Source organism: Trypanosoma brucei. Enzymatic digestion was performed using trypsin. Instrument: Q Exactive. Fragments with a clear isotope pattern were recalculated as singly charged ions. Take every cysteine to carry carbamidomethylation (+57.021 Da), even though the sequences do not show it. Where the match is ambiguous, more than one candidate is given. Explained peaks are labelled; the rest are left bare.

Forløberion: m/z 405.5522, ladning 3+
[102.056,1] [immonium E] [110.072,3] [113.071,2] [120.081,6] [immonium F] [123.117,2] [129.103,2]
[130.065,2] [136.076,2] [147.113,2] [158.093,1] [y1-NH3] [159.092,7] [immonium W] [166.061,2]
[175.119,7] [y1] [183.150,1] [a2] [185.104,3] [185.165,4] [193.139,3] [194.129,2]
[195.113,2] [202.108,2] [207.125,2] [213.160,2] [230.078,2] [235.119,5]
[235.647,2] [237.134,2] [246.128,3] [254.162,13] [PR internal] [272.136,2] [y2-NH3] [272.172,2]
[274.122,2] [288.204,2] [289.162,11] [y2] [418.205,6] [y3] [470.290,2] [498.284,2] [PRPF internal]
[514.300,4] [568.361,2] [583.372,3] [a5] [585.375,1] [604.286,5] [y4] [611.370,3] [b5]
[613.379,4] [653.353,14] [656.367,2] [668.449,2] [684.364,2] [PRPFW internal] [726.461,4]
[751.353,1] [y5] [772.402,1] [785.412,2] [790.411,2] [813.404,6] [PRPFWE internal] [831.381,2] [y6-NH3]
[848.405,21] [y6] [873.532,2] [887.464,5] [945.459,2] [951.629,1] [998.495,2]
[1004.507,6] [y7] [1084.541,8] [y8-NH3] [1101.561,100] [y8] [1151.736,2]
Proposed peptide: LPRPFWENR, firm, 99%
Modified residues: none | Elemental formula: C57H83N17O13 | Share of listed intensity explained: 67% | Bonds covered: 8 of 8 | Protein: Ubiquitin-like 1-activating enzyme E1A (Tb09.211.3610, Q38DE8) | Protein positions: 1171-1179 | Protein's organism: Trypanosoma brucei | Order not shown by the fragments: none